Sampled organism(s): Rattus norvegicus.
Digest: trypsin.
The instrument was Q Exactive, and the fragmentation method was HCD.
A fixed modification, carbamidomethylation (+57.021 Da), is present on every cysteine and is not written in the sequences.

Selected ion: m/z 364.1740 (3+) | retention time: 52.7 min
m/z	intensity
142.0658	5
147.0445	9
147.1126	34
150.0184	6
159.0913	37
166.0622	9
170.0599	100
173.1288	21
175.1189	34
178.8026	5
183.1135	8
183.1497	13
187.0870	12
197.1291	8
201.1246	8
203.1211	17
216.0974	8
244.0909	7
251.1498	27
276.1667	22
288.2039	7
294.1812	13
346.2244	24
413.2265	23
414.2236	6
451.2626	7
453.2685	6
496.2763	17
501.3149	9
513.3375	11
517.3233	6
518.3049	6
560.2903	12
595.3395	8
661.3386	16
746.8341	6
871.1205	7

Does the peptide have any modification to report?
No, there is none to report.

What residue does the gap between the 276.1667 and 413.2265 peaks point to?
Difference 137.0598, in line with histidine (H) (residue mass 137.0589).

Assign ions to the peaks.
m/z 159.0913: immonium W
m/z 175.1189: y1
m/z 276.1667: y2
m/z 413.2265: y3
m/z 560.2903: y4
m/z 661.3386: y5

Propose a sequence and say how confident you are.
WNETFHTR (prob. 0.99)

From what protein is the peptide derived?
ATP synthase peripheral stalk subunit d, mitochondrial (Atp5pd, P31399), residues 34 to 41 (other genes whose proteins hold it: 1).

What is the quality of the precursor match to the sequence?
m/z calculated: 364.1737. Resulting error: +0.9 ppm.

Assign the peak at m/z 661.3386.
The m/z 661.3386 peak is y5, meaning the last 5 residues (TFHTR), charge 1+.